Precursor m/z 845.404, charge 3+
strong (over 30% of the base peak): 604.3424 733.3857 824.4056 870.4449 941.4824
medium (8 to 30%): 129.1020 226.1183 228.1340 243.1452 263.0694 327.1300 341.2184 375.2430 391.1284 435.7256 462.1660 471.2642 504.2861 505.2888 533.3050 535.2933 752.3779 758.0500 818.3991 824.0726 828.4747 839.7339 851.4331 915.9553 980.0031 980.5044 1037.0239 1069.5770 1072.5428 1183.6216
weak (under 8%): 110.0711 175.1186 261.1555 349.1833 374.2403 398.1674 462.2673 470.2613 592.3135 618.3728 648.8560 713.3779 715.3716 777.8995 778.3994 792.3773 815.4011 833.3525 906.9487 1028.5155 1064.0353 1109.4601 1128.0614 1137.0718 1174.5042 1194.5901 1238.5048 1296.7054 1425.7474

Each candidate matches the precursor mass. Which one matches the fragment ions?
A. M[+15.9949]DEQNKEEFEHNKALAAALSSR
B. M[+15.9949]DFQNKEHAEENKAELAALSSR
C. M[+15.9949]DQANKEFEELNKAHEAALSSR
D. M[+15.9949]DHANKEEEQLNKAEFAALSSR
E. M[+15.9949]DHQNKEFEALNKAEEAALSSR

Candidate C.

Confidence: 0.99
Assigned peaks:
110.0711 immonium H
175.1186 y1
228.1340 internal LN
243.1452 internal NK
263.0694 b2
327.1300 b3-CH4SO
349.1833 y3
391.1284 b3
398.1674 b4-CH4SO
435.7256 y8²⁺
462.1660 b4
462.2673 y4
533.3050 y5
535.2933 y10²⁺
592.3135 y11²⁺
604.3424 y6
648.8560 y12²⁺
713.3779 y13²⁺
715.3716 y7-H2O
733.3857 y7
758.0500 y20³⁺
777.8995 y14²⁺
778.3994 y14²⁺ 13C
824.0726 prec-CH4SO³⁺
824.4056 prec-CH4SO³⁺ 13C
833.3525 b7
839.7339 prec-NH3³⁺
851.4331 y15²⁺
870.4449 y8
906.9487 y16-H2O²⁺
915.9553 y16²⁺
941.4824 y9
980.0031 y17²⁺
980.5044 y17²⁺ 13C
1028.5155 y18-NH3²⁺
1037.0239 y18²⁺
1064.0353 y19-NH3²⁺
1069.5770 y10
1072.5428 y19²⁺
1109.4601 b9
1174.5042 b10-CH4SO
1183.6216 y11
1238.5048 b10
1296.7054 y12
1425.7474 y13